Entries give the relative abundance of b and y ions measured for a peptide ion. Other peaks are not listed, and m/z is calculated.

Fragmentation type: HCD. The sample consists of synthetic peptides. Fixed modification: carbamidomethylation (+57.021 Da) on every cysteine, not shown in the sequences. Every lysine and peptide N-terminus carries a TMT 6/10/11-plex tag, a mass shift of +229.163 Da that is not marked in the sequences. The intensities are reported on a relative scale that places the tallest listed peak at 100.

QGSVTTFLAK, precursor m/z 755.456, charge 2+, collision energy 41
376.276:100 [y1]
502.282:100 [b3]
358.229:93 [b1]
447.313:66 [y2]
601.351:51 [b4]
803.446:48 [b6]
415.250:41 [b2]
702.398:39 [b5]
560.397:34 [y3]
950.514:31 [b7]
707.465:28 [y4]
909.561:21 [y6]
808.513:17 [y5]
1063.599:17 [b8]
1152.683:13 [y9]
1134.636:8 [b9]
1008.629:4 [y7]

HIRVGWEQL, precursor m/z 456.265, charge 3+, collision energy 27
554.317:100 [b7^2]
618.346:54 [b8^2]
489.795:47 [b6^2]
132.102:15 [y1]
318.711:4 [b3^2]
396.756:4 [b5^2]
260.160:2 [y2]
367.229:2 [b1]
368.245:1 [b4^2]

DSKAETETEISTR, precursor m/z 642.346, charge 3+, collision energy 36
725.377:100 [b9^2]
790.920:45 [y12^2]
781.919:28 [b10^2]
610.332:27 [b7^2]
495.287:26 [b5^2]
476.283:23 [y4]
175.119:22 [y1]
875.959:19 [b12^2]
660.856:18 [b8^2]
345.197:17 [b1]
825.435:17 [b11^2]
706.373:14 [y6]
545.811:12 [b6^2]
936.463:12 [y8]
1136.543:9 [y10]
747.404:6 [y11^2]
835.416:6 [y7]
1065.506:6 [y9]
276.167:3 [y2]
395.247:3 [b3^2]
430.766:3 [b4^2]

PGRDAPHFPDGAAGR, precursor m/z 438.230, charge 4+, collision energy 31
480.764:100 [b7^2]
643.316:42 [y7]
322.162:34 [y7^2]
546.263:32 [y6]
412.235:31 [b6^2]
554.298:14 [b8^2]
320.845:11 [b7^3]
363.708:11 [b5^2]
328.190:8 [b4^2]
303.178:6 [y3]
175.119:4 [y1]
374.215:3 [y4]
395.696:3 [y8^2]
440.561:3 [b10^3]
232.140:2 [y2]
655.372:2 [b4]
726.410:2 [b5]
823.462:2 [b6]
960.521:2 [b7]
369.868:1 [b8^3]
459.568:1 [b11^3]
548.270:1 [y11^2]
688.849:1 [b11^2]
790.384:1 [y8]

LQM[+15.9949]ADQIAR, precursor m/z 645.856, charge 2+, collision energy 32
487.299:100 [y4]
175.119:41 [y1]
343.254:33 [b1]
804.412:33 [b5]
471.313:19 [b2]
932.471:17 [b6]
673.363:11 [y6]
948.457:9 [y8]
1116.592:8 [b8]
1045.555:7 [b7]
602.326:6 [y5]
246.156:5 [y2]
618.348:5 [b3]
689.385:4 [b4]
820.398:4 [y7]
359.240:3 [y3]

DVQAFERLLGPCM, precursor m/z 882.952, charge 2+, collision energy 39
345.197:100 [b1]
572.324:35 [b3]
407.142:30 [y3]
643.361:28 [b4]
444.266:26 [b2]
310.089:24 [y2]
538.290:20 [b7^2]
1420.708:16 [y12]
464.163:14 [y4]
790.430:13 [b5]
846.432:10 [y7]
919.472:10 [b6]
1193.581:8 [y10]
1321.639:7 [y11]
594.832:5 [b8^2]
1122.543:5 [y9]
651.374:4 [b9^2]
679.885:4 [b10^2]
577.247:3 [y5]
728.411:2 [b11^2]
808.427:2 [b12^2]
975.475:2 [y8]
1301.741:2 [b9]
1358.763:2 [b10]
690.331:1 [y6]
1075.573:1 [b7]

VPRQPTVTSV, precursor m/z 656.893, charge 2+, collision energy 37
329.239:100 [b1]
984.547:75 [y9]
554.837:40 [b8^2]
205.118:37 [y2]
454.779:35 [b6^2]
598.353:31 [b9^2]
504.314:30 [b7^2]
306.166:13 [y3]
582.393:10 [b3]
603.335:7 [y6]
1007.620:7 [b7]
118.086:6 [y1]
710.451:5 [b4]
908.552:5 [b6]
1108.668:4 [b8]
404.256:3 [b5^2]
731.393:2 [y7]
887.495:2 [y8]
405.234:1 [y4]
426.291:1 [b2]
1195.700:1 [b9]

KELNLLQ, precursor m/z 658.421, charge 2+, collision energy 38
472.302:100 [b4^2]
528.845:59 [b5^2]
585.387:19 [b6^2]
147.076:15 [y1]
260.160:7 [y2]
943.598:7 [b4]
1056.682:3 [b5]
587.428:2 [b1]
716.471:2 [b2]
829.555:1 [b3]
1169.766:1 [b6]

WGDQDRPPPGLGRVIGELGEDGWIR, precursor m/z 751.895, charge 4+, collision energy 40
531.304:100 [y4]
588.298:69 [b3]
1009.545:67 [y19^2]
175.119:66 [y1]
494.246:57 [b6^2]
832.395:42 [y7]
831.383:38 [b5]
945.479:37 [y8]
825.426:36 [b21^3]
912.492:32 [y17^2]
725.399:29 [y20^3]
961.018:29 [y18^2]
806.428:27 [y22^3]
1131.543:26 [y10]
844.433:22 [b22^3]
844.770:20 [y23^3]
646.331:19 [y5]
416.250:16 [b1]
668.336:16 [b10^2]
716.357:14 [b4]
1244.627:14 [y11]
724.878:12 [b11^2]
787.083:12 [b20^3]
1343.695:12 [y12]
687.367:11 [b17^3]
554.628:9 [b13^3]
473.271:8 [b2]
641.015:8 [y18^3]
753.389:8 [b12^2]
1266.146:8 [b22^2]
1266.651:8 [y23^2]
288.203:7 [y2]
863.777:7 [y24^3]
906.459:6 [b23^3]
1237.635:4 [b21^2]
474.282:3 [y3]
542.772:3 [b7^2]
591.299:3 [b8^2]
625.346:3 [b15^3]
673.365:3 [y19^3]
775.373:3 [y6]
944.154:3 [b24^3]
587.651:2 [b14^3]
835.455:2 [y15^2]

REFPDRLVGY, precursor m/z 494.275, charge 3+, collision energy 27
662.382:100 [b3]
182.081:64 [y1]
239.103:63 [y2]
819.436:57 [y7]
437.735:55 [b5^2]
258.161:39 [b2^2]
607.356:36 [y5]
331.695:19 [b3^2]
966.504:18 [y8]
722.383:13 [y6]
621.861:12 [b8^2]
193.639:8 [b1^2]

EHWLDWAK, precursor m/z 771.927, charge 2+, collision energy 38
633.392:100 [y3]
496.272:94 [b2]
359.213:91 [b1]
910.462:86 [b5]
376.276:72 [y1]
861.503:55 [y5]
682.351:48 [b3]
447.313:46 [y2]
748.419:46 [y4]
1047.583:36 [y6]
795.435:23 [b4]
1184.641:20 [y7]
1096.541:14 [b6]
1167.578:11 [b7]
592.824:10 [y7^2]
455.735:4 [b5^2]

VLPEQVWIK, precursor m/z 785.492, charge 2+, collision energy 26
442.323:100 [b2]
1128.661:97 [y7]
329.239:48 [b1]
1241.745:32 [y8]
376.276:30 [y1]
675.439:28 [y3]
895.545:20 [b6]
1194.708:19 [b8]
489.360:14 [y2]
621.376:13 [y8^2]
796.477:12 [b5]
1081.624:11 [b7]
668.418:10 [b4]
774.508:10 [y4]
902.566:9 [y5]
564.834:3 [y7^2]

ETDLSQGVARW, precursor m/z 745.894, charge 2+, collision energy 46
575.287:100 [b3]
688.371:31 [b4]
916.500:26 [y8]
359.213:25 [b1]
960.484:24 [b7]
775.404:22 [b5]
903.462:14 [b6]
460.260:12 [b2]
588.325:9 [y5]
1031.527:8 [y9]
1132.575:8 [y10]
205.097:7 [y1]
361.198:7 [y2]
803.416:6 [y7]